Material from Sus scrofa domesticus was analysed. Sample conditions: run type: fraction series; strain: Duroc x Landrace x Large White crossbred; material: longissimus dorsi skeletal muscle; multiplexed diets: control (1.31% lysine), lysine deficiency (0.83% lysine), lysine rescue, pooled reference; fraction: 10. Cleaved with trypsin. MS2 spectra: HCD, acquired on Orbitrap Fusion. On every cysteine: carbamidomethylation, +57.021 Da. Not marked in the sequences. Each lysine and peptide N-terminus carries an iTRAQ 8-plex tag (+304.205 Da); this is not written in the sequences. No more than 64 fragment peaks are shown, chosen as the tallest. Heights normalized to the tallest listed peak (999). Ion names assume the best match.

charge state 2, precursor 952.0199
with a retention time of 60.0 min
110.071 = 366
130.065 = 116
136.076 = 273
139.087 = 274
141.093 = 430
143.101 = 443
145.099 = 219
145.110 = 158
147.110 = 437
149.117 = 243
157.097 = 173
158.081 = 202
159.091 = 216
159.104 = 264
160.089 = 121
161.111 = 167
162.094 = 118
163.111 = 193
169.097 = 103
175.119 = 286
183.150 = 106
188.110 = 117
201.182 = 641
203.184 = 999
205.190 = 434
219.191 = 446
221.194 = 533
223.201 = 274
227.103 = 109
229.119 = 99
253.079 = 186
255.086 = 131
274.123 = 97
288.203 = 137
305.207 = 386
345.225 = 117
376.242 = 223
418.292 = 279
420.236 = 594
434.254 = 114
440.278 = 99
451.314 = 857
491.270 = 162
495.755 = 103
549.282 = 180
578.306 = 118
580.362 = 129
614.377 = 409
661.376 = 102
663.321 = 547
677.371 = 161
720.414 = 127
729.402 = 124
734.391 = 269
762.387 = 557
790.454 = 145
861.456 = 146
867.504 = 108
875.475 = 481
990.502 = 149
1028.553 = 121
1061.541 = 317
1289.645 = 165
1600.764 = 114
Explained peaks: y_1 = 451.314; b_1 = 420.236; b_4 = 762.387; b_3 = 663.321; b_5 = 875.475; y_2 = 614.377; b_6 = 1061.541; immonium Y = 136.076; a_4 = 734.391; immonium W = 159.091; b_2 = 549.282; b_8 = 1289.645; y_3 = 729.402; y_5 = 1028.553
Rank 1: DENVLWLDYK
Match probability: 99%
PTMs: only the fixed ones; Chemical formula: C74[13C]14H135N19[15N]2O25; Monoisotopic mass: 1902.0348 Da; Mass error: -5.0 ppm; Species: Sus scrofa; Cleavage: one end was not made by the enzyme; Residues the ladder does not order: none